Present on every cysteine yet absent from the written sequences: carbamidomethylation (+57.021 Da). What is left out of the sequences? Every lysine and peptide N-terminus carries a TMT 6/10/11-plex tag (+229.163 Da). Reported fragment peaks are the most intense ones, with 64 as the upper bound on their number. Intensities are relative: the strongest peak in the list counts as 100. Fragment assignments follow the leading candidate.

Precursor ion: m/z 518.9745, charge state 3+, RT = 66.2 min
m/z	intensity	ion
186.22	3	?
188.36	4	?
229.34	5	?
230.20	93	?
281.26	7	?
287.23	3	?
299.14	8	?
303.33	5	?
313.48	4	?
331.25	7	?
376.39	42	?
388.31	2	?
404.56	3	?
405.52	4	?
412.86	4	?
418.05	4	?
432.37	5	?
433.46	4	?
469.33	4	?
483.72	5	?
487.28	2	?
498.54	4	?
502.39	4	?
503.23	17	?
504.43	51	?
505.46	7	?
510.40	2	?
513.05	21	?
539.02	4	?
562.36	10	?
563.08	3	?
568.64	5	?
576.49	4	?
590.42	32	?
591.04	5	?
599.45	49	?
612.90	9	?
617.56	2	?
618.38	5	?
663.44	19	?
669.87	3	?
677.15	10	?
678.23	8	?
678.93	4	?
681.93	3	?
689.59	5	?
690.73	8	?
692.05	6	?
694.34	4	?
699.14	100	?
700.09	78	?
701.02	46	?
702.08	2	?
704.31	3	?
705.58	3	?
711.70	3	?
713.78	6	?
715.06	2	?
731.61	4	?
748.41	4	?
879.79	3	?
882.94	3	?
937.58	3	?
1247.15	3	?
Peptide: unidentified
Observed mass: 1553.902 Da

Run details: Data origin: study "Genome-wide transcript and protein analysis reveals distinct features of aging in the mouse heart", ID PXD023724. This sample is of Mus musculus origin. Recorded for this sample: strain: Diversity Outbred; material: heart; mixed in run: 10 mice of ages 6, 12 and 18 months, both sexes. The proteins underwent trypsin digestion. Data were collected with CID fragmentation on Orbitrap Fusion. Fragment tolerance: 0.5 m/z.